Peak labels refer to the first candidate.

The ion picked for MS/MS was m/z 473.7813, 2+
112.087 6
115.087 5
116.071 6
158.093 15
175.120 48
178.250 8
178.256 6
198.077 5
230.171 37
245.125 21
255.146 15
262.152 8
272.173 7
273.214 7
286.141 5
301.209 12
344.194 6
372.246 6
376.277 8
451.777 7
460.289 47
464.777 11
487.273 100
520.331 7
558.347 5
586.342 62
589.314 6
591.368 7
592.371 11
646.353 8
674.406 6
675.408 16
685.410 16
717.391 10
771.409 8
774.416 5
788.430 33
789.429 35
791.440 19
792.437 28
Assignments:
mz,ion
175.120,y(1)
262.152,y(2)
460.289,y(4)
646.353,y(6)
301.209,b(1)
372.246,b(2)
487.273,b(3)
586.342,b(4)
685.410,b(5)
158.093,y(1)-NH3
245.125,y(2)-NH3
344.194,y(3)-NH3
273.214,a(1)
558.347,a(4)
464.777,p-H2O++
286.141,int ADV
112.087,R-NH3 immonium
230.171,whole tag
First choice: (tmt)-AADVVSR
Probability: 99%
Modified residues: a TMT 6/10/11-plex tag on the N-terminus
Molecular formula: C37[13C]4H72N11[15N]O13
Monoisotopic mass: 945.5446 Da
Error: +3.6 ppm
Matched intensity: 62%
Bond coverage: 6 of 6
Protein's organism: Desulfitobacterium hafniense

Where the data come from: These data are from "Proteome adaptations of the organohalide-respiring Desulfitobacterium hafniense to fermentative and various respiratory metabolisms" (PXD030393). Organism of origin: Desulfitobacterium hafniense DCB-2. Recorded for this sample: strain: DCB-2; material: cells; extract: OFF-Gel peptide fraction; fraction: 02. Proteolysis was carried out with trypsin. Acquisition: HCD on Orbitrap Fusion Lumos.